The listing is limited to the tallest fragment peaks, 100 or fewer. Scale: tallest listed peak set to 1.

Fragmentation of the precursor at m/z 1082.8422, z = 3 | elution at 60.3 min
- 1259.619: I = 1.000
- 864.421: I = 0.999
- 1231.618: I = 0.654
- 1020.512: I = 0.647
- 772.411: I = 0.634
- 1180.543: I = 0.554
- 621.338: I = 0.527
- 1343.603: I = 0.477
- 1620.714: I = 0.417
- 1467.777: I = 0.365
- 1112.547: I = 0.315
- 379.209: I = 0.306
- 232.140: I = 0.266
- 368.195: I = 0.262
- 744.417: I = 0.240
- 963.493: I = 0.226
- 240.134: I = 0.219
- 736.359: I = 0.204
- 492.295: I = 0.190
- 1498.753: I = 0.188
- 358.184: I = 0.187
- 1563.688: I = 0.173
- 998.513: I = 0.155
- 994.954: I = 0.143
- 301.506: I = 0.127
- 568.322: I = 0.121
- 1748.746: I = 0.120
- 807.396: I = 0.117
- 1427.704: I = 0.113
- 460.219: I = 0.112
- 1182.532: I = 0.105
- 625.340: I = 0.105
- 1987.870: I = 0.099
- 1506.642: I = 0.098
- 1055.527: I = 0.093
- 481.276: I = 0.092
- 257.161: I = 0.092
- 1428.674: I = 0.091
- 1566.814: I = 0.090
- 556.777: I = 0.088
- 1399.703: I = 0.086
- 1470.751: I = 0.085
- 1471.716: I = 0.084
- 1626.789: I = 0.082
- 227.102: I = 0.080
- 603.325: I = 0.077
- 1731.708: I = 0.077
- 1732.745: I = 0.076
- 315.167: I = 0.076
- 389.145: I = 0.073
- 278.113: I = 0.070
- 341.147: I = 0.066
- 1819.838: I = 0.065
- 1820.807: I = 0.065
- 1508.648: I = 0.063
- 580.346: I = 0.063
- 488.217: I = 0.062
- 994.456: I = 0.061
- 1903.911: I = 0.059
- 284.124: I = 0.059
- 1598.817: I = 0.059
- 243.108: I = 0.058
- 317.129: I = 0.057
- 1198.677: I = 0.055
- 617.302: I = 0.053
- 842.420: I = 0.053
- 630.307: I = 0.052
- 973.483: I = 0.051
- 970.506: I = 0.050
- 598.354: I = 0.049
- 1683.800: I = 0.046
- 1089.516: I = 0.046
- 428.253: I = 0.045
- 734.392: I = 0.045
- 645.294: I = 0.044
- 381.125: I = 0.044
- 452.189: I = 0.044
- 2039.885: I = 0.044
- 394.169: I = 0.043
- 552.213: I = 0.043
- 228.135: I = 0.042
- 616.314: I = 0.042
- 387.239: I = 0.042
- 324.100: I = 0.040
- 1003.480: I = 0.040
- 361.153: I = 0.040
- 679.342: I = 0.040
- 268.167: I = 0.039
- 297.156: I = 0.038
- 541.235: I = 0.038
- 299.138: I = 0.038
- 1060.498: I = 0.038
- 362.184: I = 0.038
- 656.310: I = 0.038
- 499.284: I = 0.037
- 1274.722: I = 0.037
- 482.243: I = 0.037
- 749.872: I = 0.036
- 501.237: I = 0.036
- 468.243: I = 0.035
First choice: [Carbamidomethyl]-GSRPLGFPEGGFPAAQGGYYC[Carbamidomethyl]GVGADEIFGR [moderate]
Measured neutral mass: 3245.505 Da
Peak labels:
227.10	int PE
228.14	int VGA
232.14	y2+
240.13	int PAA
243.11	int QGG
268.17	int PLG
278.11	int GGY
284.12	int PEG
317.13	int C[Carbamidomethyl]GV
324.10	int YC[Carbamidomethyl]
341.15	int PEGG
358.18	b3+
362.18	y3-NH3+
368.20	int PAAQ
379.21	y3+
381.13	int YC[Carbamidomethyl]G
482.24	y9++
488.22	int PEGGF
492.30	y4+
556.78	b11++
568.32	b5+
603.33	y5-H2O+
621.34	y5+
625.34	b6+
630.31	b12++
736.36	y6+
744.42	a7+
749.87	b15++
772.41	b7+
807.40	y7+
842.42	b17++
864.42	y8+
963.49	y9+
970.51	a9+
994.46	y19++
994.95	y19++ iso1
998.51	b9+
1003.48	y10-NH3+
1020.51	y10+
1055.53	b10+
1112.55	b11+
1180.54	y11+
1231.62	a12+
1259.62	b12+
1343.60	y12+
1399.70	a14+
1427.70	b14+
1470.75	a15+
1498.75	b15+
1506.64	y13+
1563.69	y14+
1598.82	a16+
1620.71	y15+
1626.79	b16+
1683.80	b17+
1748.75	y16+
1819.84	y17+
1903.91	b19+
1987.87	y19+

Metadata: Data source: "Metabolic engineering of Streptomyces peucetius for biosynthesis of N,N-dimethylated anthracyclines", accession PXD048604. The biological source of the sample is Streptomyces peucetius subsp. caesius. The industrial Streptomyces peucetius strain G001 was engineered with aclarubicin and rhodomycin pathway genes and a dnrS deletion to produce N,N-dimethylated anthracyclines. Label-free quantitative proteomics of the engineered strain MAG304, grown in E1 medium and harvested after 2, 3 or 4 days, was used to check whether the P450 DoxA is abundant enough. Digest: trypsin. The instrument in this experiment was Q Exactive HF; ions were fragmented by HCD.